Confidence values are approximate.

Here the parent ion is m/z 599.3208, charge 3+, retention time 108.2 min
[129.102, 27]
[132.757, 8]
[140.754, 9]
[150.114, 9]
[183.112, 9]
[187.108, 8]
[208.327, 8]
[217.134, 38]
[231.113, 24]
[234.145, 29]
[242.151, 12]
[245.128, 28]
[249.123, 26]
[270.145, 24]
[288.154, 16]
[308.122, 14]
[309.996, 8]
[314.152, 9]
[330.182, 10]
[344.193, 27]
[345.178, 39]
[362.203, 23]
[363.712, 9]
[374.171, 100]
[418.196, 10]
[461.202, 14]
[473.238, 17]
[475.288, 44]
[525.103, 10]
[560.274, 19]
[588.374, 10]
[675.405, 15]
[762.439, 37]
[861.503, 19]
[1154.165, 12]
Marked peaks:
  129.102 y1-H2O
  234.145 y2
  249.123 a2
  270.145 SSI-H2O internal
  288.154 SSI internal
  344.193 y3-H2O
  345.178 y3-NH3
  362.203 y3
  374.171 PFE internal
  461.202 SPFE internal
  473.238 PFEV internal
  475.288 y4
  560.274 b5
  588.374 y5
  675.405 y6
  762.439 y7
  861.503 y8
Peptide candidates:
1. EFVSPFEVVSSIIQSK - uncertain
2. EFVSPFEVVSSILQSK - uncertain
Neutral mass: 1794.941 Da

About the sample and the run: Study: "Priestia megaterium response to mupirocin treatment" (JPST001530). Material from Priestia megaterium NBRC 15308 = ATCC 14581 was analysed. Proteolytic enzyme: trypsin. Spectrometer: Q Exactive.